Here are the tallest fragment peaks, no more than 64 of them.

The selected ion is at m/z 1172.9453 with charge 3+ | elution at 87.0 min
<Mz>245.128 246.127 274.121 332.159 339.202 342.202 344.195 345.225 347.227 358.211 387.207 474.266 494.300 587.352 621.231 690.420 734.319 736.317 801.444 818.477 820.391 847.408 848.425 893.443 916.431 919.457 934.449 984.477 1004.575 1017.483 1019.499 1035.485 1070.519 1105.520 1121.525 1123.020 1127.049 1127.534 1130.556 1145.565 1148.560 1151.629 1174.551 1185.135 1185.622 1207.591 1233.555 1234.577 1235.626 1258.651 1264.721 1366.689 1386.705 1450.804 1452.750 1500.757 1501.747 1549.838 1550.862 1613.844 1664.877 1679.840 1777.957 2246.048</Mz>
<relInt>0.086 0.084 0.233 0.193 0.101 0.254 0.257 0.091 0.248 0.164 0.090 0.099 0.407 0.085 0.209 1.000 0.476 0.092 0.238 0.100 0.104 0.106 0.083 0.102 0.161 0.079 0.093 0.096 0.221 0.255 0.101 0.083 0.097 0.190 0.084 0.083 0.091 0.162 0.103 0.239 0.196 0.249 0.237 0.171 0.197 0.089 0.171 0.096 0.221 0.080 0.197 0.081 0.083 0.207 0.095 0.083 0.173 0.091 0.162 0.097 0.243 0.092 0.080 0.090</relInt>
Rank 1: IPFSC[Carbamidomethyl]ELSLTPTQQHLDVADLFSVQPVFLSK
Estimated confidence: 0.99
Molecular formula: C161H250N38O48S
Bonds covered: 16 of 30
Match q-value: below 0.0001
Source protein: Uncharacterized protein (DPMN_008110, A0A9D4MXG4)
Location: 625-655
Taxon: Dreissena polymorpha
Observed mass: 3515.814 Da
Stretches of unproven order: I1-F3, S4-E6, L9-T10, P11-H15, A19-D20, S23-V24, P26-V27, L29-K31
Ions assigned:
347.227 y3
494.300 y4
690.420 y6
818.477 y7
1004.575 y9
1151.629 y10
1264.721 y11
1450.804 y13
1549.838 y14
1664.877 y15
1777.957 y16
1185.135 y21^2+
358.211 b3
734.319 b6
847.408 b7
934.449 b8
1148.560 b10
984.477 b17^2+
1127.049 b20^2+
801.444 y7-17
916.431 b8-18
1130.556 b10-18
245.128 internal-PF
332.159 internal-PFS
344.195 internal-PVF
621.231 internal-PFSC[Carbamidomethyl]E

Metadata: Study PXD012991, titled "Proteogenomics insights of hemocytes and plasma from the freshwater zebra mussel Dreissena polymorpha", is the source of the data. The sample was obtained from Dreissena polymorpha. Proteogenomic study of zebra mussel hemolymph combining RNA-seq-derived protein databases with shotgun proteomics to discover immune proteins in hemocytes and plasma. Four hemolymph-derived protein samples were analysed. Proteins were subjected to digestion with trypsin. The experiment used Q Exactive as its mass spectrometer.